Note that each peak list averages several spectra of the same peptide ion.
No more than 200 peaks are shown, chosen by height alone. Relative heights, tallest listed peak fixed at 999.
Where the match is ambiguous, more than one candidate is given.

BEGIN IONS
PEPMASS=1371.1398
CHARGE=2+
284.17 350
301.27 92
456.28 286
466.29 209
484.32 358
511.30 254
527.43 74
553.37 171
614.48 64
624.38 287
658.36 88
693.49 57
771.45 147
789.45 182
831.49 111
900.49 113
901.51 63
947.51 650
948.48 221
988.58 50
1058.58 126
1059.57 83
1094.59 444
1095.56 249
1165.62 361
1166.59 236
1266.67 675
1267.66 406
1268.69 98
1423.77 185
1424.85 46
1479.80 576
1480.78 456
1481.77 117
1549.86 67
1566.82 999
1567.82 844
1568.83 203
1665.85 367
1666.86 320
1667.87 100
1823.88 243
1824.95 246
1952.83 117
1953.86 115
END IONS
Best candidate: SPDALSAFESAVSGGVTAFC[+57.0215]PTDEAVR
Conf.: 0.90
Could also be: none found
Modifications: carbamidomethylation on C20 | Cleavages seen: 10 of 26
Fragment assignments:
m/z 456.28: a5
m/z 466.29: b5-H2O
m/z 484.32: b5
m/z 553.37: b6-H2O
m/z 614.48: a7
m/z 624.38: b7-H2O
m/z 771.45: b8-H2O
m/z 789.45: b8
m/z 900.49: b9-H2O
m/z 947.51: y8
m/z 948.48: y8 isotope
m/z 988.58: b10-NH3
m/z 1058.58: b11-H2O
m/z 1059.57: b11-H2O isotope
m/z 1094.59: y9
m/z 1095.56: y9 isotope
m/z 1165.62: y10
m/z 1166.59: y10 isotope
m/z 1266.67: y11
m/z 1267.66: y11 isotope
m/z 1479.80: y14
m/z 1480.78: y14 isotope
m/z 1549.86: y15-NH3
m/z 1566.82: y15
m/z 1567.82: y15 isotope
m/z 1665.85: y16
m/z 1666.86: y16 isotope
m/z 1823.88: y18
m/z 1824.95: y18 isotope
m/z 1952.83: y19
m/z 1953.86: y19 isotope

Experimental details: The sample under study is from Zea mays. Precursors were fragmented using HCD. The fragment scans are low resolution (about ±0.5 m/z).